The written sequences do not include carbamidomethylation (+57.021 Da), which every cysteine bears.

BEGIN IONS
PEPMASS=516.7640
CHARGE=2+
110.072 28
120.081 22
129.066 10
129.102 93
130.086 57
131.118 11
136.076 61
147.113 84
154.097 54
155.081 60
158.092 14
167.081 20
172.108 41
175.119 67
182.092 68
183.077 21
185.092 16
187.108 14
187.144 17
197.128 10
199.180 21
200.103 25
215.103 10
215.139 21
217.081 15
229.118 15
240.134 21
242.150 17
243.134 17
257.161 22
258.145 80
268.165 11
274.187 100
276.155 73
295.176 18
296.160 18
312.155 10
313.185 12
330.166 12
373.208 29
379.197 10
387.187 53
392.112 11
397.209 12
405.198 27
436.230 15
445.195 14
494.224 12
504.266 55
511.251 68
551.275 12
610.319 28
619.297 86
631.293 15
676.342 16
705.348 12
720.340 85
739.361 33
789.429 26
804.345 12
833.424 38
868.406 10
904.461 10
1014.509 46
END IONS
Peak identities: 147.113 is y1 +K, 276.155 is y2 +E, 405.198 is y3 +E, 504.266 is y4 +V, 619.297 is y5 +D, 720.340 is y6 +T, 833.424 is y7 +L, 904.461 is y8 +A, 200.103 is b2 +QA, 313.185 is b3 +L, 129.102 is y1-H2O, 130.086 is y1-NH3, 258.145 is y2-H2O, 387.187 is y3-H2O, 182.092 is b2-H2O, 183.077 is b2-NH3, 295.176 is b3-H2O, 296.160 is b3-NH3, 397.209 is b4-NH3, 511.251 is b5-H2O, 610.319 is b6-H2O, 739.361 is b7-H2O, 868.406 is b8-H2O, 172.108 is a2, 187.108 is int DV-CO, 187.144 is int LT-CO, 197.128 is int LT-H2O, 215.103 is int DV, 215.139 is int LT, 217.081 is int TD, 229.118 is int VE, 312.155 is int LTD-H2O, 330.166 is int LTD, 445.195 is int TDVE
Match: QALTDVEEK - 0.99
Theoretical neutral mass: 1031.5135 Da
Mass error: -0.1 ppm
Observed mass: 1031.513 Da
Order not shown by the fragments: none

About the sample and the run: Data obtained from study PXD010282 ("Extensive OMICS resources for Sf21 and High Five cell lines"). The study covers Spodoptera frugiperda and Trichoplusia ni. Sample conditions: strain: Sf21; material: cells; extract: tryptic peptides, high pH reversed-phase prefractionated; method: MaxQuant Andromeda peak list, HCD FTMS. Digested with trypsin. Multiply charged fragments may be listed at their singly charged m/z, since the data were charge-deconvoluted.